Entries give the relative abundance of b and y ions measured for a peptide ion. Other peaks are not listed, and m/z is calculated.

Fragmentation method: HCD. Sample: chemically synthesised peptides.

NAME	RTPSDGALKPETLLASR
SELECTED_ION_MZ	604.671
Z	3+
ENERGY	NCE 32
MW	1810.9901
MZ I(rel) Annotation
175.119 60 y1+
258.156 20 b2+
262.151 20 y2+
307.648 20 b6++
333.188 70 y3+
343.167 20 b7++
442.241 10 b4+
443.753 420 y8++
446.272 110 y4+
507.801 140 y9++
512.283 60 b10++
557.268 260 b5+
559.356 80 y5+
576.804 20 b11++
614.289 90 b6+
628.372 60 y12++
660.404 230 y6+
683.870 10 b13++
685.326 330 b7+
777.928 10 y15++
789.446 110 y7+
798.410 549 b8+
886.499 999 y8+
926.505 200 b9+
1014.594 40 y9+

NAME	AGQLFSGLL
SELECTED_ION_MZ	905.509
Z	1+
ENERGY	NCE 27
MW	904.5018
MZ I(rel) Annotation
257.124 320 b3+
370.208 370 b4+
517.277 470 b5+
536.308 240 y5+
604.309 160 b6+
649.392 130 y6+
661.330 490 b7+
774.414 999 b8+

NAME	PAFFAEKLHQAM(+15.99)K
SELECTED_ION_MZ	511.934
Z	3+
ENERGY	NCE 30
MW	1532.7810
MZ I(rel) Annotation
147.113 290 y1+
169.097 849 b2+
294.148 150 y2+
315.655 80 y5++
316.166 260 b3+
365.185 130 y3+
372.197 60 y6++
436.245 90 y7++
463.234 70 b4+
493.244 130 y4+
500.766 70 y8++
536.284 330 y9++
609.819 470 y10++
630.303 230 y5+
663.314 150 b6+
683.353 999 y11++
718.871 749 y12++
743.387 190 y6+
871.482 90 y7+
1000.524 60 y8+
1071.562 100 y9+

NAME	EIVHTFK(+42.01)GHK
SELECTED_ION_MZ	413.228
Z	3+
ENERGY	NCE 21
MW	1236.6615
MZ I(rel) Annotation
147.113 70 y1+
171.100 10 y3++
243.134 50 b2+
256.153 50 y4++
284.172 20 y2+
329.687 50 y5++
341.193 280 y3+
342.202 20 b3+
380.211 190 y6++
448.741 849 y7++
449.245 240 b7++
498.275 999 y8++
511.299 190 y4+
546.285 200 b9++
554.817 60 y9++
658.367 50 y5+
759.415 130 y6+

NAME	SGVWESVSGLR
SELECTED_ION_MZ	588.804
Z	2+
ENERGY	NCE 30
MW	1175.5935
MZ I(rel) Annotation
145.061 40 b2+
175.119 60 y1+
244.129 150 b3+
288.203 10 y2+
345.224 100 y3+
430.208 150 b4+
432.257 220 y4+
467.243 80 y8++
531.325 160 y5+
559.251 70 b5+
618.357 869 y6+
747.400 869 y7+
933.479 999 y8+
1032.547 10 y9+